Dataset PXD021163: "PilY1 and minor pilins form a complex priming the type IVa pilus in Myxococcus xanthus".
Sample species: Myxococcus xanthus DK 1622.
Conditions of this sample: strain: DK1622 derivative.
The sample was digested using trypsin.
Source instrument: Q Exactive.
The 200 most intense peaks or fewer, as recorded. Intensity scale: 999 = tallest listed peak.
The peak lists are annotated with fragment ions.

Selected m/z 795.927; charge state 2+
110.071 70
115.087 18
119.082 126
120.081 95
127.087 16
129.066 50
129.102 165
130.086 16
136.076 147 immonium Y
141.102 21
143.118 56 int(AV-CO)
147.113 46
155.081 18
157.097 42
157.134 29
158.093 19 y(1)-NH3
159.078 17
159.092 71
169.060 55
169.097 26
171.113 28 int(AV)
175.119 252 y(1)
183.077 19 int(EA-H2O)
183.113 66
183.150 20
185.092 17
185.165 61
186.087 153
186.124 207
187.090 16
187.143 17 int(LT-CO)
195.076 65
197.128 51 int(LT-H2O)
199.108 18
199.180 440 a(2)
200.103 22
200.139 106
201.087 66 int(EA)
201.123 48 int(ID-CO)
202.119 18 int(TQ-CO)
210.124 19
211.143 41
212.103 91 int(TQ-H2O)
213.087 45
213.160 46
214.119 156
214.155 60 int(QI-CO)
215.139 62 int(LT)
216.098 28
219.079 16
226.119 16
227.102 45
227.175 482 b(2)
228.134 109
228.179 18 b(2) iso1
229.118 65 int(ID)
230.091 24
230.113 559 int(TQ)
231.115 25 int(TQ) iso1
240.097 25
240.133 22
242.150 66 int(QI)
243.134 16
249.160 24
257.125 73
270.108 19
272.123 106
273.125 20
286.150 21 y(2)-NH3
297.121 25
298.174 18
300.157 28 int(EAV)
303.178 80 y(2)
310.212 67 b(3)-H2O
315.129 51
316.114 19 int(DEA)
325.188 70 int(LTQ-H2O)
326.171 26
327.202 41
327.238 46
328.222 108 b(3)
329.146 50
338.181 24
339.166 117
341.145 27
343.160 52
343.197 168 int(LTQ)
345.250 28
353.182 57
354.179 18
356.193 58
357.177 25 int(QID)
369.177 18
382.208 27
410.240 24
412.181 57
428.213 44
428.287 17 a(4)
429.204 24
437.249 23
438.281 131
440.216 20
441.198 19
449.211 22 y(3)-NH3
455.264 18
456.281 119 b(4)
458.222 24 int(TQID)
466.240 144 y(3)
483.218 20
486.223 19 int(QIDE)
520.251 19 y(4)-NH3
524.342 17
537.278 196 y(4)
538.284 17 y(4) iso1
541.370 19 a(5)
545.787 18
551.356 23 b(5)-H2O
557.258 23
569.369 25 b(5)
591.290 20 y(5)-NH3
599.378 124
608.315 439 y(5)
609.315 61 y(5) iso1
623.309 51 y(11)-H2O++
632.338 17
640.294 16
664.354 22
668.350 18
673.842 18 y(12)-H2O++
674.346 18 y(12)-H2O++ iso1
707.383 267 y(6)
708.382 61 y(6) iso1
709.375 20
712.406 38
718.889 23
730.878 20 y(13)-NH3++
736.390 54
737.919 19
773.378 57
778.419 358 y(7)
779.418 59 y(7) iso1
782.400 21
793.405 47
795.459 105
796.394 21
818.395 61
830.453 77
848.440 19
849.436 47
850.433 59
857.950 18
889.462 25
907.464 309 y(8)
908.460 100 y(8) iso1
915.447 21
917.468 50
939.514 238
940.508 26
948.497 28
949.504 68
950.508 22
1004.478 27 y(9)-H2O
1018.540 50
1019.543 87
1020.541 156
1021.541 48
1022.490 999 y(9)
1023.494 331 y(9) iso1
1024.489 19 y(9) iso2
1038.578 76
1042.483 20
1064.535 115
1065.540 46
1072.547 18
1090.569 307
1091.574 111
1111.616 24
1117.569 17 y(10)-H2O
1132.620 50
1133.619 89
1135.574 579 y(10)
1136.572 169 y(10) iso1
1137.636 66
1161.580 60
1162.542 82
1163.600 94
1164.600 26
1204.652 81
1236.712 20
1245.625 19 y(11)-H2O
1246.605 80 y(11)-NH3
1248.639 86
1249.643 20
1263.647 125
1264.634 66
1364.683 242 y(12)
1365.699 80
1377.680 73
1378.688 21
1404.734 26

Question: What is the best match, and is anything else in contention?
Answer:
- LLTQIDEAVAAYQR - 0.99

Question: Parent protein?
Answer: PilG (pilG, O30384), residues 242 to 255.

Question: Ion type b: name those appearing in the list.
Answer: b2, b3, b4 and b5.